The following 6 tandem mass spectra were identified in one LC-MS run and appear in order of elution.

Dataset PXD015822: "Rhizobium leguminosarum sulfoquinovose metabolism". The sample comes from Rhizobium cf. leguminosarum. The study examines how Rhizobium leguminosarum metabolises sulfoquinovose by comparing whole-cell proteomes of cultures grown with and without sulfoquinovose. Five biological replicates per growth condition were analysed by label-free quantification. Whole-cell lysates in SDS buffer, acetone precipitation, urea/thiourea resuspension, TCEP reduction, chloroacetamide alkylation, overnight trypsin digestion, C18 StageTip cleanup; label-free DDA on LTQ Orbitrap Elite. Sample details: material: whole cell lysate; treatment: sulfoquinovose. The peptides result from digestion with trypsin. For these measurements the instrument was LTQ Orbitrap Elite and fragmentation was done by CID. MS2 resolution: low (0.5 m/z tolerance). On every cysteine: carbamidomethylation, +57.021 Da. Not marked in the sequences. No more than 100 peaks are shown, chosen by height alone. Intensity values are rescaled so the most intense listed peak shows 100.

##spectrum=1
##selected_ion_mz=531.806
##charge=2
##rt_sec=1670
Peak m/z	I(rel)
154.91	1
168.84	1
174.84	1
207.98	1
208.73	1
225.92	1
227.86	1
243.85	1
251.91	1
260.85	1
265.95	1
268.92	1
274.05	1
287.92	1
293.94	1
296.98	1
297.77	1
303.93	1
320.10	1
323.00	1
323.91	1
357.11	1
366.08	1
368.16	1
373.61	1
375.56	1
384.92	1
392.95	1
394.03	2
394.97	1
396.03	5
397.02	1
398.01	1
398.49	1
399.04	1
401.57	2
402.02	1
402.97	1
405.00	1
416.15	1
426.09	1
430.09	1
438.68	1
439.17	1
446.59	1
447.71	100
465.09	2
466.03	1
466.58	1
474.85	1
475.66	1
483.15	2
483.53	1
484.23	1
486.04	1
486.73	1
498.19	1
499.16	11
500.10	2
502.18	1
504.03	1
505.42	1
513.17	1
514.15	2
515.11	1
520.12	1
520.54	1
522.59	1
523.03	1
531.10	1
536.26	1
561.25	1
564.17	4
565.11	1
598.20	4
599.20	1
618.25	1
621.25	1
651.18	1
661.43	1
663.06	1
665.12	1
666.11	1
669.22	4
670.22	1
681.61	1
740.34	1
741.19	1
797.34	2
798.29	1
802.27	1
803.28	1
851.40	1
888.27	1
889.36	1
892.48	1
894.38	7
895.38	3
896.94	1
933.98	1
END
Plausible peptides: {"PAPGAAVPGAVR": 0.99}
Formula: C47H79N15O13 | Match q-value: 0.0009 | Measured neutral mass: 1061.597 Da | Order not shown by the fragments: P3-A5, P8-R12
Labelled peaks: y5 = 499.16, y6 = 598.20, y7 = 669.22, y10 = 894.38, y10²⁺ = 447.71, y11²⁺ = 483.15, b5 = 394.03, b6 = 465.09, b7 = 564.17, b5 isotope = 394.97, b6 isotope = 466.03, y5 isotope = 500.10, b7 isotope = 565.11, y6 isotope = 599.20, y7 isotope = 670.22, y10 isotope = 895.38

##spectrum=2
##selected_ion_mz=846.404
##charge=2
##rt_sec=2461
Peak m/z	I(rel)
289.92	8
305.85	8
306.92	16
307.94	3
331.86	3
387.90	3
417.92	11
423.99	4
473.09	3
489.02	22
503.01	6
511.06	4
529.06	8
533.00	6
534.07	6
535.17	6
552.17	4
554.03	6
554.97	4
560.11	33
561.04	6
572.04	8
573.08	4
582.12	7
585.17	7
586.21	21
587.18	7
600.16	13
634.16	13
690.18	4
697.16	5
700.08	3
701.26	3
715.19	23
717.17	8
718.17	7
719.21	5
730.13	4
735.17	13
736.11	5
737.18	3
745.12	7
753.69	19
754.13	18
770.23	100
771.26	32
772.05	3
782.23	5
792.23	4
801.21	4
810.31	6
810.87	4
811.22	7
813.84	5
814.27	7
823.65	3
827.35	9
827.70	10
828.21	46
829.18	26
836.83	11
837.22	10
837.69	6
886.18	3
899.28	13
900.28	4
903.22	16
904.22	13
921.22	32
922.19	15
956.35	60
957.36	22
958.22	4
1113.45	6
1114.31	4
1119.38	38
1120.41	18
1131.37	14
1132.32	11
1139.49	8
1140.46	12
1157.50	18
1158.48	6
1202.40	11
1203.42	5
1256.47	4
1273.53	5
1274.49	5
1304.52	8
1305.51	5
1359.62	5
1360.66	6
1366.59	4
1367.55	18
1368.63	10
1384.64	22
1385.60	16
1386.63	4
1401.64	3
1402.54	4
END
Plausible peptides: {"ALSDGQYGEPIAAQDR selected as M+1": 0.99}
Formula: C71H111N21O27 | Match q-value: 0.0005 | Measured neutral mass: 1690.793 Da (M+1 peak) | Order not shown by the fragments: S3-D4, G5-Q6, P10-I11, D15-R16
Labelled peaks: y2 = 289.92, y3 = 417.92, y4 = 489.02, y5 = 560.11, y7 = 770.23, y8 = 899.28, y9 = 956.35, y10 = 1119.38, y12 = 1304.52, y14²⁺ = 753.69, y15²⁺ = 810.31, b6 = 572.04, b7 = 735.17, b8 = 792.23, b9 = 921.22, b11 = 1131.37, b12 = 1202.40, b13 = 1273.53, y13-NH3 = 1402.54, b6-H2O = 554.03, b7-H2O = 717.17, b9-H2O = 903.22, b11-H2O = 1113.45, b13-NH3 = 1256.47, p-H2O²⁺ = 836.83, y5 isotope = 561.04, b6 isotope = 573.08, b7 isotope = 736.11, y7 isotope = 771.26, y8 isotope = 900.28, b9 isotope = 922.19, y9 isotope = 957.36, y10 isotope = 1120.41, b11 isotope = 1132.32, b12 isotope = 1203.42, b13 isotope = 1274.49, y12 isotope = 1305.51

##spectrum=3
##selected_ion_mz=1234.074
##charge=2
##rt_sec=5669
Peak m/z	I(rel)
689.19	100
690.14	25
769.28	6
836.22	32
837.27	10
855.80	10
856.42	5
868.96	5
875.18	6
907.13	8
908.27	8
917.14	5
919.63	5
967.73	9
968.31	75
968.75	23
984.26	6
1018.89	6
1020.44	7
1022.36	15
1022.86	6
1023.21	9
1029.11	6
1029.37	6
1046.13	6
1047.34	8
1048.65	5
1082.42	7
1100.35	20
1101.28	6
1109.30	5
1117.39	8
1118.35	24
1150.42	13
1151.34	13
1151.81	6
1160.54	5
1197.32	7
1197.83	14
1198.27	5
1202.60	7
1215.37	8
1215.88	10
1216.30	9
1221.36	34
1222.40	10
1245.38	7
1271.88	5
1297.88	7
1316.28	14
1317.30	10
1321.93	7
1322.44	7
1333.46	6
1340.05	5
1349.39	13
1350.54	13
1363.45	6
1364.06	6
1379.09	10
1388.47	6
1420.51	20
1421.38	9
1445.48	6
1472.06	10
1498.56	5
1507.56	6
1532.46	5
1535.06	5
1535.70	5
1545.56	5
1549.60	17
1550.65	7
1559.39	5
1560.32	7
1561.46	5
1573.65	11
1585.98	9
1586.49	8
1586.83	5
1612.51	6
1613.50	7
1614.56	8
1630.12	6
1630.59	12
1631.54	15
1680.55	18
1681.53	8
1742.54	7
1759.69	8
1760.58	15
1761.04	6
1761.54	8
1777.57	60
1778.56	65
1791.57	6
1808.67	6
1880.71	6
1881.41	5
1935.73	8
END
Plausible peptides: {"TDEQLAQMEAQAQDAFPGAFAAR selected as M+1": 0.98}
Formula: C105H160N30O37S | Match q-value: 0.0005 | Measured neutral mass: 2466.133 Da (M+1 peak) | Order not shown by the fragments: T1-A6, P17-R23
Labelled peaks: y7 = 689.19, y8 = 836.22, y10 = 1022.36, y11 = 1150.42, y12 = 1221.36, y13 = 1349.39, y14 = 1420.51, y15 = 1549.60, y16 = 1680.55, y17 = 1808.67, b8 = 917.14, b9 = 1046.13, b10 = 1117.39, b11 = 1245.38, b12 = 1316.28, b14 = 1559.39, b15 = 1630.59, b16 = 1777.57, y15-NH3 = 1532.46, y17-NH3 = 1791.57, b7-NH3 = 769.28, b9-NH3 = 1029.37, b10-NH3 = 1100.35, b15-H2O = 1612.51, b15-NH3 = 1613.50, b16-NH3 = 1760.58, y7 isotope = 690.14, y8 isotope = 837.27, b10-NH3 isotope = 1101.28, y12 isotope = 1222.40, b12 isotope = 1317.30, y13 isotope = 1350.54, y14 isotope = 1421.38, y15 isotope = 1550.65, b15-NH3 isotope = 1614.56, b15 isotope = 1631.54, y16 isotope = 1681.53, b16 isotope = 1778.56

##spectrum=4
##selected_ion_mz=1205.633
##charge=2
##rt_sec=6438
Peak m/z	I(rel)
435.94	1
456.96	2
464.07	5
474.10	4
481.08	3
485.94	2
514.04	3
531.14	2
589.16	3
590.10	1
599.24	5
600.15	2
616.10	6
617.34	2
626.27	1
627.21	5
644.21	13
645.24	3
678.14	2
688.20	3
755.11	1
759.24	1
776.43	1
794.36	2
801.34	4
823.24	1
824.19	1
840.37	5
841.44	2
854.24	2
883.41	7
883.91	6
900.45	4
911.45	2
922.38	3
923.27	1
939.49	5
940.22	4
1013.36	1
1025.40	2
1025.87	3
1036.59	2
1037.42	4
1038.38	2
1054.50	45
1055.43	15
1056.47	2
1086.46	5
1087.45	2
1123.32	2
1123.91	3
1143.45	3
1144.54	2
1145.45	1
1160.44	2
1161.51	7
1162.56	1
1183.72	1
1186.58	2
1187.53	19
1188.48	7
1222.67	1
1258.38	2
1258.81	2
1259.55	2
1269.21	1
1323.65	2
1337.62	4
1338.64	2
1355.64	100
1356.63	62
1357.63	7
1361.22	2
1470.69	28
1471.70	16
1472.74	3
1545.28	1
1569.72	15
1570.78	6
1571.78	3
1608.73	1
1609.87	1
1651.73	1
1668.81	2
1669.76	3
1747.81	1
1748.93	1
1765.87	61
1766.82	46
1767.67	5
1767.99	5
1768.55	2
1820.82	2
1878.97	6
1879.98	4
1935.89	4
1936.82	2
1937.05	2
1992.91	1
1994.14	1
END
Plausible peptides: {"YPVGNLPVVDPATGEVLVDELGR selected as M+1": 0.99}
Formula: C108H173N27O35 | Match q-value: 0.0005 | Measured neutral mass: 2409.251 Da (M+1 peak) | Order not shown by the fragments: Y1-V3, G4-N5, P11-A12, G14-E15, E20-R23
Labelled peaks: y4 = 474.10, y5 = 589.16, y6 = 688.20, y7 = 801.34, y8 = 900.45, y10 = 1086.46, y11 = 1187.53, y13 = 1355.64, y14 = 1470.69, y15 = 1569.72, y16 = 1668.81, y17 = 1765.87, y18 = 1878.97, y20²⁺ = 1025.40, b5 = 531.14, b6 = 644.21, b8 = 840.37, b9 = 939.49, b10 = 1054.50, b13 = 1323.65, b16 = 1608.73, b19 = 1935.89, y13-H2O = 1337.62, b5-NH3 = 514.04, b6-NH3 = 627.21, b9-NH3 = 922.38, b10-NH3 = 1037.42, y5 isotope = 590.10, b6 isotope = 645.24, b8 isotope = 841.44, b9-NH3 isotope = 923.27, b10-NH3 isotope = 1038.38, b10 isotope = 1055.43, y10 isotope = 1087.45, y11 isotope = 1188.48, y13 isotope = 1356.63, y14 isotope = 1471.70, y15 isotope = 1570.78, b16 isotope = 1609.87, y16 isotope = 1669.76, y17 isotope = 1766.82, y18 isotope = 1879.98, b19 isotope = 1936.82

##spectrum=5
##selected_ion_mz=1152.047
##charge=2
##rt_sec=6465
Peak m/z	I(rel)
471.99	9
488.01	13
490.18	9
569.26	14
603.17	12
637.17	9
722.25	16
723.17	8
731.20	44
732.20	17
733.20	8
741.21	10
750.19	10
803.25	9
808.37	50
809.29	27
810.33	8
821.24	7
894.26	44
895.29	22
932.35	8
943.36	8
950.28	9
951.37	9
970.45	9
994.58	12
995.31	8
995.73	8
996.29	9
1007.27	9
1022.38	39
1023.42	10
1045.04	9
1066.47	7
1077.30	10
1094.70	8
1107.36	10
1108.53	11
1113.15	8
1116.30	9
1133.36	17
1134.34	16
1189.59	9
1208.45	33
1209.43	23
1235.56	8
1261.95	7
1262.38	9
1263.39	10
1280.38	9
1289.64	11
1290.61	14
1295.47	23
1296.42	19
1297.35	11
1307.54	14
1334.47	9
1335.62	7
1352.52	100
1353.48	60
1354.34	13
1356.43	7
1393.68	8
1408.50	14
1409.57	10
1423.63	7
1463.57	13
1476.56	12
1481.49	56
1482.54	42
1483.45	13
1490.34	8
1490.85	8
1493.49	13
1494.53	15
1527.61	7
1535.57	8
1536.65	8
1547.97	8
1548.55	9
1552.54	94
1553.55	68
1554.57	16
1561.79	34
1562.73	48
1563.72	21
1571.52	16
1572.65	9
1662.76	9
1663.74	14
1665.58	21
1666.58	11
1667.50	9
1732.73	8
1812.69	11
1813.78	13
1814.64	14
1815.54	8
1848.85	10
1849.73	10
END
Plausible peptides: {"IGFGDFIAEGSWQYGADEALR selected as M+1": 0.99}
Formula: C105H148N26O33 | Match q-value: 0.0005 | Measured neutral mass: 2302.079 Da (M+1 peak) | Order not shown by the fragments: I1-D5, G15-A16, E18-R21
Labelled peaks: y4 = 488.01, y5 = 603.17, y7 = 731.20, y8 = 894.26, y9 = 1022.38, y10 = 1208.45, y11 = 1295.47, y12 = 1352.52, y13 = 1481.49, y13²⁺ = 741.21, y14 = 1552.54, y15 = 1665.58, y16 = 1812.69, b5 = 490.18, b6 = 637.17, b7 = 750.19, b8 = 821.24, b9 = 950.28, b10 = 1007.27, b12 = 1280.38, b13 = 1408.50, b14 = 1571.52, y12-H2O = 1334.47, y14-NH3 = 1535.57, b5-H2O = 471.99, b8-H2O = 803.25, b9-H2O = 932.35, b12-H2O = 1262.38, a7 = 722.25, y8 isotope = 895.29, y9 isotope = 1023.42, y10 isotope = 1209.43, y11 isotope = 1296.42, y12-H2O isotope = 1335.62, y12 isotope = 1353.48, b13 isotope = 1409.57, y13 isotope = 1482.54, y14-NH3 isotope = 1536.65, y14 isotope = 1553.55, b14 isotope = 1572.65, y15 isotope = 1666.58, y16 isotope = 1813.78

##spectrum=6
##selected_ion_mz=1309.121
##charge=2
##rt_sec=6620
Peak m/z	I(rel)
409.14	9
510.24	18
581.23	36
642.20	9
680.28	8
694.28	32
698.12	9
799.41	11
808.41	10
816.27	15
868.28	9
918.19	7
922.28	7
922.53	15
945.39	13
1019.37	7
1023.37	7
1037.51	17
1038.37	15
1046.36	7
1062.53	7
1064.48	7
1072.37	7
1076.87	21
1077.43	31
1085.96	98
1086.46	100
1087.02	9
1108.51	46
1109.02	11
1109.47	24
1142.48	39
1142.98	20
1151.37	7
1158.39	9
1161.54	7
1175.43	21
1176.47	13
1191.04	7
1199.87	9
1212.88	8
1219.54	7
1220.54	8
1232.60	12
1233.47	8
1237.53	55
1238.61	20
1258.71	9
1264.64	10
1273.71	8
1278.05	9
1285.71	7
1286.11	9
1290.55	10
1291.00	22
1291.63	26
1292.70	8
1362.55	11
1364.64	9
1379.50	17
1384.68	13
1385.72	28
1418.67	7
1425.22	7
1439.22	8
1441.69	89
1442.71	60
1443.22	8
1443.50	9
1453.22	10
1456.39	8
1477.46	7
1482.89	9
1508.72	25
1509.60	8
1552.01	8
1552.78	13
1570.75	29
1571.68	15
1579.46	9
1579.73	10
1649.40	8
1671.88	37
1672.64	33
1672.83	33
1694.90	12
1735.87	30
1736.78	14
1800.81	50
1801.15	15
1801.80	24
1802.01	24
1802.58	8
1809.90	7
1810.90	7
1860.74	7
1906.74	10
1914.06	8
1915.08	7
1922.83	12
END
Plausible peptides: {"AFNLPCIETEGFEADDIIATYAR selected as M+1": 0.99}
Formula: C116H174N28O39S | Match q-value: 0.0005 | Measured neutral mass: 2616.227 Da (M+1 peak) | Order not shown by the fragments: A1-N3, P5-I7, Y21-R23
Labelled peaks: y3 = 409.14, y4 = 510.24, y5 = 581.23, y6 = 694.28, y8 = 922.53, y9 = 1037.51, y10 = 1108.51, y11 = 1237.53, y12 = 1384.68, y13 = 1441.69, y14 = 1570.75, y15 = 1671.88, y16 = 1800.81, y19²⁺ = 1086.46, y20²⁺ = 1142.48, b7 = 816.27, b8 = 945.39, b9 = 1046.36, b10 = 1175.43, b11 = 1232.60, b12 = 1379.50, b13 = 1508.72, b14 = 1579.73, b16 = 1809.90, b17 = 1922.83, y11-H2O = 1219.54, y11-NH3 = 1220.54, b7-NH3 = 799.41, b10-NH3 = 1158.39, b12-NH3 = 1362.55, b10 isotope = 1176.47, b11 isotope = 1233.47, y11 isotope = 1238.61, y13 isotope = 1442.71, b13 isotope = 1509.60, y14 isotope = 1571.68, b16 isotope = 1810.90